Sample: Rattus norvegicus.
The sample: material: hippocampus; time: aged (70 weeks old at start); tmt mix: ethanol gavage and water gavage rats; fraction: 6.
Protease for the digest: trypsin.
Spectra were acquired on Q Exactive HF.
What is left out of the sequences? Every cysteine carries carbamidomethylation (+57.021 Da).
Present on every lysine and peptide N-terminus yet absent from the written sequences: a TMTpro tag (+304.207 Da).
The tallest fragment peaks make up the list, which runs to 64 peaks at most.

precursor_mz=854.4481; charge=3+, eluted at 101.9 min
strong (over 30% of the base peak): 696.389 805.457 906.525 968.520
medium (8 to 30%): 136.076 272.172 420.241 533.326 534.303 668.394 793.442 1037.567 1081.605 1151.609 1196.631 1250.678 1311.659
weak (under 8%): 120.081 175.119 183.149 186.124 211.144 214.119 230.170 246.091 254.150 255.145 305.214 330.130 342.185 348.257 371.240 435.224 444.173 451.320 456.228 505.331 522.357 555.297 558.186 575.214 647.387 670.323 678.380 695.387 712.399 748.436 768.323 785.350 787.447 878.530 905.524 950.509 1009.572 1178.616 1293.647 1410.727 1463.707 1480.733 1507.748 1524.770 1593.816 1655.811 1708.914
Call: DLYPLMNVDDLYGTLYVPR
Certainty: high
Lower-ranked matches: none
Modifications: only the fixed ones | Theoretical neutral mass: 2560.3208 Da | Error: +0.7 ppm | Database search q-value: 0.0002 | From protein: Sarcosine dehydrogenase, mitochondrial (Sardh, Q64380) | Organism: Rattus norvegicus | Precursor neutral mass: 2560.322 Da | Order not shown by the fragments: none
Ion assignments: 696.389: b3; 906.525: b5; 805.457: y7; 968.520: y8; 1311.659: y11; 272.172: y2; 793.442: b4; 533.326: b2; 1037.567: b6; 1081.605: y9; 136.076: Imm-Y; 1151.609: b7; 1196.631: y10; 1250.678: b8; 668.394: a3; 420.241: b1; 534.303: y4; 371.240: y3; 456.228: int PLMN; 647.387: y5; 748.436: y6; 255.145: y2-NH3; 175.119: y1; 878.530: a5; 1524.770: y13; 183.149: int PL-CO; 1480.733: b10; 246.091: int MN; 211.144: int PL; 1410.727: y12; 186.124: y3 2+; 444.173: int NVDD; 1463.707: b10-NH3; 214.119: int NV; 1293.647: y11-H2O; 330.130: int VDD; 1655.811: y14; 555.297: int PLMNV; 950.509: y8-H2O; 1009.572: a6; 787.447: y7-H2O; 342.185: int PLM; 505.331: a2; 670.323: int PLMNVD; 435.224: int LYGT; 1507.748: y13-NH3; 1593.816: b11; 1178.616: y10-H2O; 305.214: cleaved tag; 678.380: b3-H2O